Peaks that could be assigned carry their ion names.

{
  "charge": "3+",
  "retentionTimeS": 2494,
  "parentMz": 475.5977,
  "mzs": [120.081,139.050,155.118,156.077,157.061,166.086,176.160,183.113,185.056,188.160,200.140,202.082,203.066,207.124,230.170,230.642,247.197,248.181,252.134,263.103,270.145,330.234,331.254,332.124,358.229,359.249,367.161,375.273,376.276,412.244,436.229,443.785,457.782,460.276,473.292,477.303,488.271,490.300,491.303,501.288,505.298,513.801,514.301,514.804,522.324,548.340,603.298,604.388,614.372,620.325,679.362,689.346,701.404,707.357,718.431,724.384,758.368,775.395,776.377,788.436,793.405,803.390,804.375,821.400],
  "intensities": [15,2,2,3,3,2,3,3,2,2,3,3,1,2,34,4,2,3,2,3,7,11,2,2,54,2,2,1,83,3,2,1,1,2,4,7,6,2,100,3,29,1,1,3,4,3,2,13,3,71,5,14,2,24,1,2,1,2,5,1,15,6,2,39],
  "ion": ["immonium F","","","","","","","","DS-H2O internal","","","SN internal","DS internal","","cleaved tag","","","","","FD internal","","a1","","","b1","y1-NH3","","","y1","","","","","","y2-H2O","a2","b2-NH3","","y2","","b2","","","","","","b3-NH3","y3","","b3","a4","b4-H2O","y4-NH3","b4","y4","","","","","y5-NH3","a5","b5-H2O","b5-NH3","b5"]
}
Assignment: [+229.1629]-QFDSNIDK[+229.1629]
How sure: almost certain, 99%
Other possibilities: none
Elemental formula: C57[13C]8H103N13[15N]2O20
Matched intensity: 86%
Protein match: Serpin, putative (Spn43Ab, Q9U5W8)
Location: 131-138
Organism: Drosophila melanogaster
Neutral mass: 1423.771 Da

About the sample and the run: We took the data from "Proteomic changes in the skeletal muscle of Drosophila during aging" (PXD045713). The sample was taken from Drosophila melanogaster. Recorded for this sample: run type: fraction series; strain: w1118; material: thorax (skeletal muscle), male; mixed conditions: age 1 week and 8 weeks; fraction: 13. Proteins were digested with trypsin. Which instrument and fragmentation? Orbitrap Fusion and HCD.